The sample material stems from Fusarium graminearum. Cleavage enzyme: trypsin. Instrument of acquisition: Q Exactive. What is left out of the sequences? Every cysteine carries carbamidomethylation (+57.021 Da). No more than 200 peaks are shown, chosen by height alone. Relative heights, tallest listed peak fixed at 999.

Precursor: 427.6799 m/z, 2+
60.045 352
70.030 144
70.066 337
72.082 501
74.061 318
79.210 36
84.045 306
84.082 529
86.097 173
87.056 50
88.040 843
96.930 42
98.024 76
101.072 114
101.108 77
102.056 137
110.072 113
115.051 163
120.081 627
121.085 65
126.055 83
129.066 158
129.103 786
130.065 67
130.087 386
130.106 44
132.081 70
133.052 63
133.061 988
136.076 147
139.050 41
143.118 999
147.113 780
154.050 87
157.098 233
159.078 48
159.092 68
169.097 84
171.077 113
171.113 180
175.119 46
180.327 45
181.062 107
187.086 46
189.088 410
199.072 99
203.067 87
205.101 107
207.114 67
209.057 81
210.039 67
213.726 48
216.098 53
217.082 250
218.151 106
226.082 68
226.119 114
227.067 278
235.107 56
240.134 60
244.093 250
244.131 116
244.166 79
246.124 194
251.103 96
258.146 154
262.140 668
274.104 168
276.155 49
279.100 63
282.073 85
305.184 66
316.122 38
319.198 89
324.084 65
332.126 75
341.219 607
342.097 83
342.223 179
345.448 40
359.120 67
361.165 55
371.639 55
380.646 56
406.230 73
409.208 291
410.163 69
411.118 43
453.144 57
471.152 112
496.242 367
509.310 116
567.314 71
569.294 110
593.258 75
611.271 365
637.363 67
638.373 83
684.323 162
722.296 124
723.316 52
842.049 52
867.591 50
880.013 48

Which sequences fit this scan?
DQDSFDK
Assignment confidence: 99%
Lower-ranked matches: none

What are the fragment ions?
147.113 y1, 262.140 y2, 409.208 y3, 496.242 y4, 611.271 y5, 244.093 b2, 359.120 b3, 129.103 y1-H2O, 130.087 y1-NH3, 244.131 y2-H2O, 593.258 y5-H2O, 722.296 y6-NH3, 361.165 y6-H2O++, 226.082 b2-H2O, 227.067 b2-NH3, 342.097 b3-NH3, 88.040 a1, 216.098 a2, 60.045 imm. S, 84.045 imm. Q-NH3, 84.082 imm. K-NH3, 101.072 imm. Q, 101.108 imm. K, 120.081 imm. F, 121.085 imm. F isotope, 130.106 y1-H2O isotope

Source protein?
Phosphoribosylaminoimidazole-succinocarboxamide synthase (FUG_LOCUS392028, A0A2H3GG72, Gibberella zeae), residues 249 to 255.

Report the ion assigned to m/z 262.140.
The signal at m/z 262.140 corresponds to y2, namely the last 2 residues (DK), charge 1+.

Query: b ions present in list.
b2 and b3.